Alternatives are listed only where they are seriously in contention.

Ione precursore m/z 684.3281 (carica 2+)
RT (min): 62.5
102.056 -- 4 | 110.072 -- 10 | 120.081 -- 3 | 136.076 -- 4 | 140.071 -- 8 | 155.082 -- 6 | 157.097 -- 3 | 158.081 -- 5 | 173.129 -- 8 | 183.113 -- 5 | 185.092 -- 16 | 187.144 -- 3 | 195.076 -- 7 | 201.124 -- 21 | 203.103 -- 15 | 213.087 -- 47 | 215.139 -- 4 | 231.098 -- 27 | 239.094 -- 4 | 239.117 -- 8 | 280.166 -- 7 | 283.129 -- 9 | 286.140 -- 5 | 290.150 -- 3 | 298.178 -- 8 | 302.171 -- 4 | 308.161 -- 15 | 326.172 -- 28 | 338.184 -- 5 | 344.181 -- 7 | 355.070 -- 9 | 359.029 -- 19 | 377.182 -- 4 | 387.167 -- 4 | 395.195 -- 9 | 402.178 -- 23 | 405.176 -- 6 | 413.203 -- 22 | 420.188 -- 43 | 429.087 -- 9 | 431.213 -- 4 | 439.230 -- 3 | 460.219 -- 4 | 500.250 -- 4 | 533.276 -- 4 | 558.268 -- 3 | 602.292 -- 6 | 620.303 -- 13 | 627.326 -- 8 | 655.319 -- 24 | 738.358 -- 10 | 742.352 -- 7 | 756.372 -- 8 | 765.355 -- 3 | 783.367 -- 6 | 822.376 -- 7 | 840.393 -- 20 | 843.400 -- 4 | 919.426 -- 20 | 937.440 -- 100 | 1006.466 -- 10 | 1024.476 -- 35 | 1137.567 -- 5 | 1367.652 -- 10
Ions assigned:
ion	m/z
y2 +TY	283.129
y3 +H	420.188
y4 +I	533.276
y5 +S	620.303
y6 +Y	783.367
y7 +G	840.393
y8 +P	937.440
y9 +S	1024.476
y10 +I	1137.567
b2 +ET	231.098
b3 +I	344.181
b4 +S	431.213
y3-H2O	402.178
y5-H2O	602.292
y6-H2O	765.355
y7-H2O	822.376
y8-H2O	919.426
y8-H2O^2	460.219
y9-H2O	1006.466
b2-H2O	213.087
b3-H2O	326.172
b4-H2O	413.203
a1	102.056
a2	203.103
prec	1367.652
int PG	155.082
int SP-CO	157.097
int IS-CO	173.129
int IS-H2O	183.113
int SP	185.092
int TI-CO	187.144
int IS	201.124
int TI	215.139
int ISP-H2O	280.166
int ISP	298.178
int TIS	302.171
int SIH	338.184
int SPGY	405.176
int SIHT	439.230
int PGYSIH	655.319
Imm-H	110.072
Imm-Y	136.076
Best candidate: ETISPGYSIHTY - almost certain
PTMs: none; Share of listed intensity explained: 80%; Organism: Homo sapiens; Observed mass: 1366.642 Da; Order taken from the database: E1-T2, T11-Y12

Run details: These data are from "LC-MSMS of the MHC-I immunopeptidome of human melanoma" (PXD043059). Sample source (organism): Homo sapiens. Recorded for this sample: extract: MHC class I immunoprecipitated peptides. No protease was added before measurement. Acquisition instrument: orbitrap.